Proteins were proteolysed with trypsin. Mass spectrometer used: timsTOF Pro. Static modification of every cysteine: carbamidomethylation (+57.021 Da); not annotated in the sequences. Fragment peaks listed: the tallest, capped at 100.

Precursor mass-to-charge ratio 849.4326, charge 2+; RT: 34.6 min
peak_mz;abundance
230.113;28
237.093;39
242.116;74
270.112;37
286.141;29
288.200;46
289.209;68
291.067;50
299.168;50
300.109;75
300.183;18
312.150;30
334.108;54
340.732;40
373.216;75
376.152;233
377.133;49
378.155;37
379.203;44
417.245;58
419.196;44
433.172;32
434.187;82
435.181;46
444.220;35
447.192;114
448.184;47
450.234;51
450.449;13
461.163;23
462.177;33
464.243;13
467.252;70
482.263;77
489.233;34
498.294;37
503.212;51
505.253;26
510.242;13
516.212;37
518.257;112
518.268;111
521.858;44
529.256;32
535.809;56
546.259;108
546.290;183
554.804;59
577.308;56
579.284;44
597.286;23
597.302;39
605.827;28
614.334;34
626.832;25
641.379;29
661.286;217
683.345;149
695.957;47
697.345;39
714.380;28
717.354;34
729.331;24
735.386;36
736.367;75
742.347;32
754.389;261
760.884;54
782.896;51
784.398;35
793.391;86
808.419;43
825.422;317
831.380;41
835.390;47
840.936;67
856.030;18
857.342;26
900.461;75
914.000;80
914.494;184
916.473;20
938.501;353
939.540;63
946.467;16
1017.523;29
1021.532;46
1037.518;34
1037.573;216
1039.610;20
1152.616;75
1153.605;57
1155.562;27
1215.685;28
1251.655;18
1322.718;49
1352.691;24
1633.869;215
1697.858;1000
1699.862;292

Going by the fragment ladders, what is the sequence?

The 2+ precursor at m/z 849.4326 corresponds to a neutral mass of 1696.851 Da.

Reading from the C-terminal end, the y series starts at water plus a proton (19.018):
y2 288.200: +269.182 = a mass that would fit L/I + R
y3 417.245: +129.045 = E
y4 546.290: +129.045 = E
y5 683.345: +137.055 = H
y6 754.389: +71.044 = A
y7 825.422: +71.033 = A
y8 938.501: +113.079 = L/I
y9 1037.573: +99.072 = V
y10 1152.616: +115.043 = D
y12 1322.718: +170.102 = a mass that would fit A + V, or G + L/I
Step from the last y ion to MH+: 375.14 = unidentified residues

b ions in order from the N-terminus, measured from a proton (1.007):
b 376.152: +375.145 = unidentified residues
b 447.192: +71.040 = A
b 546.259: +99.067 = V
b 661.286: +115.027 = D

From these steps alone: {375.145}AVDVLAAHEE{269.182}. Any L could be I.

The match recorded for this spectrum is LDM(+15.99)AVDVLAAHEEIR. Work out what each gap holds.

375.145 = LDM(+15.99) (calculated 375.146)
269.182 = IR (calculated 269.185)
The whole peptide comes to 1696.845 Da, against 1696.851 measured.

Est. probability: 0.99
Peaks accounted for:
m/z 286.141: internal AVD
m/z 288.200: y2
m/z 334.108: internal DM(+15.99)A
m/z 376.152: b3
m/z 417.245: y3
m/z 419.196: a4
m/z 447.192: b4
m/z 482.263: b5-CH4SO
m/z 518.268: a5
m/z 529.256: y4-NH3
m/z 546.259: b5
m/z 546.290: y4
m/z 597.286: b6-CH4SO
m/z 661.286: b6
m/z 683.345: y5
m/z 735.386: y13^2
m/z 736.367: y6-H2O
m/z 742.347: b7-H2O
m/z 754.389: y6
m/z 825.422: y7
m/z 938.501: y8
m/z 1037.573: y9
m/z 1152.616: y10
m/z 1251.655: y11
m/z 1322.718: y12
m/z 1697.858: precursor